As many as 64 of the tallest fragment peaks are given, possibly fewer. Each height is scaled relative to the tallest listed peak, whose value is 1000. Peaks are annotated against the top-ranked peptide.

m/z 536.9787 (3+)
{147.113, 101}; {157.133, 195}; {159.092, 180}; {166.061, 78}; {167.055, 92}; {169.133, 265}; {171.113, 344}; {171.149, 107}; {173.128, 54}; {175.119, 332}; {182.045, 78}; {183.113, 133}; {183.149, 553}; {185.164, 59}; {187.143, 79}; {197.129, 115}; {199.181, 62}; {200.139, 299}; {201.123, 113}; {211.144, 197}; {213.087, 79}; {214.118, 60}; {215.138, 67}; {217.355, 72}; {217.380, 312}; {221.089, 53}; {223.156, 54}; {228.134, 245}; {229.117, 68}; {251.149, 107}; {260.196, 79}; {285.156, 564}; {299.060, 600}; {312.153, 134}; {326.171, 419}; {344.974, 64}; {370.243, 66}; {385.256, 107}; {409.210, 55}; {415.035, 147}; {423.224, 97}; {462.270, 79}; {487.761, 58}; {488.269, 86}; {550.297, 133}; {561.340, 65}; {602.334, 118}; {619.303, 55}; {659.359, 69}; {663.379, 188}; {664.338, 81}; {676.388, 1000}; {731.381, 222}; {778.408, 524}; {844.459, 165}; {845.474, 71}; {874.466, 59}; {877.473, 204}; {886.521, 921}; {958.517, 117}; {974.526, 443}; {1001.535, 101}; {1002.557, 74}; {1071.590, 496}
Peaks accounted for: y1 (175.12), y3 (385.26), y6 (676.39), y8 (886.52), b2 (171.11), b3 (285.16), y6-NH3 (659.36), int PLD (326.17), int PLDP (423.22)
Proposed peptide: AVNIPLDPLPGHPLR [99%]
Modified residues: none
Cleavages seen: 6 of 14
Organism: Homo sapiens

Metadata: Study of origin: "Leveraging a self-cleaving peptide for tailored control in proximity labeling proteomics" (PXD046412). The sample was taken from Homo sapiens. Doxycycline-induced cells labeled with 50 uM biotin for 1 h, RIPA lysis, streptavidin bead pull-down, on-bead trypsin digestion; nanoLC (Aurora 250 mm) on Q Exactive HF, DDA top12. The sample: material: cells; extract: streptavidin pull-down of biotinylated proteins. Proteolytic enzyme: trypsin. The measurements were made on Q Exactive HF. The peak lists were processed by MaxQuant, which moves fragments of known charge to their 1+ m/z.